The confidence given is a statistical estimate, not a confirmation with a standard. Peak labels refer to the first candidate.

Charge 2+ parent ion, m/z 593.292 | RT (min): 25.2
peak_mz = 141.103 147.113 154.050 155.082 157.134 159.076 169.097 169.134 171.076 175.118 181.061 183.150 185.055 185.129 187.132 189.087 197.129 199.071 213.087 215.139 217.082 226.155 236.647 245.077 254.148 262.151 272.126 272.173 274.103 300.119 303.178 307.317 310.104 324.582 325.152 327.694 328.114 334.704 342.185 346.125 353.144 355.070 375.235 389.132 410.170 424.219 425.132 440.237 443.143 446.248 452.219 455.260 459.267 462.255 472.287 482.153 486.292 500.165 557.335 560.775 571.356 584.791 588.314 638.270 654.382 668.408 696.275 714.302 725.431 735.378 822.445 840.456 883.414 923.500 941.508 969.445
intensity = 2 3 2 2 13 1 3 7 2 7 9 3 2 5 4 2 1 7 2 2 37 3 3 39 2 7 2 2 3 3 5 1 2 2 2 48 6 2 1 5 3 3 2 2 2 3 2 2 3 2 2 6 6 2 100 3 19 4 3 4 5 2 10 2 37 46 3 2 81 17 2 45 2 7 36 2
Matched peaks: 175.118 = y1 +R, 262.151 = y2 +S, 375.235 = y3 +L, 472.287 = y4 +P, 571.356 = y5 +V, 668.408 = y6 +P, 334.704 = y6^2+, 725.431 = y7 +G, 840.456 = y8 +D, 941.508 = y9 +T, 245.077 = b2 +DE, 346.125 = b3 +T, 455.260 = y4-NH3, 822.445 = y8-H2O, 923.500 = y9-H2O, 462.255 = y9-H2O^2+, 328.114 = b3-H2O, 443.143 = b4-H2O, 500.165 = b5-H2O, 217.082 = a2, 155.082 = internal GP, 169.134 = internal PV-CO, 197.129 = internal PV, 254.148 = internal GPV, 274.103 = internal TDG
Potential peptides:
- DETDGPVPLSR (prob. 99%)
Modifications: none
Elemental formula: C49H80N14O20
Explained intensity: 63%
Bond coverage: 9 of 10
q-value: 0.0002
Species: Arabidopsis thaliana
Observed mass: 1184.569 Da
Residues the ladder does not order: D1-E2

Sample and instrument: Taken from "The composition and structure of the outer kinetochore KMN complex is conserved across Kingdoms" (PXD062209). The sample under study is from Arabidopsis thaliana. Recorded for this sample: material: cell suspension culture; extract: GSrhino affinity purification, on-bead digest. Proteins were cut into peptides with trypsin. The instrument in this experiment was Q Exactive.